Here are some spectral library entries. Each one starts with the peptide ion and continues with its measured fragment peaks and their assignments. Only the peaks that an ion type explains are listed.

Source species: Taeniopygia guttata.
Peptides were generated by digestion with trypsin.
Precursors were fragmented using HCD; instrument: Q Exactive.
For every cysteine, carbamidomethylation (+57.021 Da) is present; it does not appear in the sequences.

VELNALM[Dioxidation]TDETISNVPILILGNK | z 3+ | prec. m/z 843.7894
(183.149, 170)(internal-PI-CO) (185.129, 25)(internal-AL) (186.087, 25)(internal-NA) (186.124, 58)(internal-NV-CO) (187.144, 59)(internal-TI-CO) (197.129, 74)(internal-VP) (199.070, 20)(internal-TD-H2O) (199.181, 166)(internal-IL-CO) (200.139, 103)(internal-LN-CO) (201.124, 184)(a2)
(202.082, 132)(internal-SN) (211.107, 67)(b2-H2O) (211.144, 159)(internal-PI) (214.118, 79)(internal-NV) (215.139, 102)(internal-TI) (217.081, 40)(internal-TD) (227.175, 166)(internal-IL) (228.135, 107)(internal-LN) (229.118, 270)(b2) (243.134, 51)(internal-EL)
(261.158, 50)(y2) (285.158, 20)(internal-LGN) (299.170, 67)(internal-LNA) (301.154, 34)(y3-NH3) (318.176, 125)(y3) (324.228, 174)(internal-PIL) (340.259, 49)(internal-ILI) (342.203, 46)(b3) (346.126, 42)(internal-TDE) (431.261, 228)(y4)
(434.287, 54)(y8²⁺) (437.313, 133)(internal-PILI) (456.241, 20)(b4) (462.198, 19)(internal-NALM[Dioxidation]) (510.257, 19)(b5-NH3) (527.282, 99)(b5) (544.351, 96)(y5) (550.396, 54)(internal-PILIL) (640.369, 63)(b6) (657.430, 149)(y6)
(770.510, 40)(y7) (786.363, 45)(b7-NH3) (803.389, 47)(b7) (850.536, 21)(y8-NH3) (867.565, 999)(y8) (886.439, 19)(b8-H2O) (966.627, 71)(y9) (1019.468, 52)(b9) (1080.681, 84)(y10) (1148.516, 69)(b10)
(1150.675, 49)(y11-NH3) (1167.713, 208)(y11) (1231.547, 150)(b11-H2O) (1249.556, 77)(b11) (1345.639, 57)(b12-NH3)
Est. probability: 90%

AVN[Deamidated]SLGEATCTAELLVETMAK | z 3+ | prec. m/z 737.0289
(155.082, 29)(internal-AT-H2O) (171.113, 654)(b2) (173.092, 149)(internal-AT) (185.165, 148)(internal-LV-CO) (187.071, 34)(internal-GE) (199.181, 151)(internal-LL-CO) (200.139, 87)(y2-H2O) (201.087, 229)(internal-EA) (201.122, 150)(y2-NH3) (203.066, 27)(internal-N[Deamidated]S)
(213.158, 114)(internal-LV) (215.138, 88)(internal-EL-CO) (218.150, 306)(y2) (227.175, 109)(internal-LL) (229.118, 127)(internal-VE) (233.095, 32)(internal-TM) (234.092, 32)(internal-TC-CO) (243.133, 37)(internal-EL) (258.110, 38)(internal-GEA) (258.144, 85)(a3)
(262.085, 73)(internal-TC) (284.123, 35)(internal-VN[Deamidated]S-H2O) (300.155, 84)(internal-LGE) (302.134, 90)(internal-VN[Deamidated]S) (304.132, 33)(internal-TMA) (330.165, 106)(internal-VET) (342.202, 48)(internal-LVE) (349.190, 197)(y3) (355.160, 37)(b4-H2O) (373.171, 106)(b4)
(387.184, 33)(internal-SLGE) (443.251, 42)(internal-LVET) (450.236, 380)(y4) (462.162, 27)(internal-EATC) (468.241, 34)(b5-H2O) (486.253, 30)(b5) (561.275, 82)(y5-H2O) (579.279, 524)(y5) (672.320, 139)(b7) (678.349, 999)(y6)
(743.352, 126)(b8) (791.432, 772)(y7) (844.397, 105)(b9) (904.518, 384)(y8) (1004.430, 37)(b10) (1015.550, 38)(y9-H2O) (1033.559, 354)(y9) (1087.480, 81)(b11-H2O) (1104.595, 195)(y10) (1176.521, 47)(b12)
(1205.642, 128)(y11) (1305.556, 267)(b13)
Est. probability: 98%

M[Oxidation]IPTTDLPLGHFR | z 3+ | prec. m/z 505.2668
(110.071, 204)(imm H) (112.087, 48)(imm R-NH3) (120.081, 706)(imm F) (158.092, 76)(y1-NH3) (175.119, 264)(y1) (197.128, 36)(b2-CH4SO) (233.132, 999)(a2) (261.126, 106)(b2) (282.144, 79)(internal-PTT-H2O) (300.156, 25)(internal-PTT)
(318.129, 31)(internal-TTD) (322.187, 48)(y2) (415.181, 270)(internal-PTTD) (516.269, 113)(y4) (519.273, 37)(y9-H2O²⁺) (528.265, 29)(internal-PTTDL) (629.352, 48)(y5) (726.404, 668)(y6) (839.487, 135)(y7) (954.515, 83)(y8)
(1055.558, 96)(b10) (1156.603, 78)(y10)
Est. probability: 99%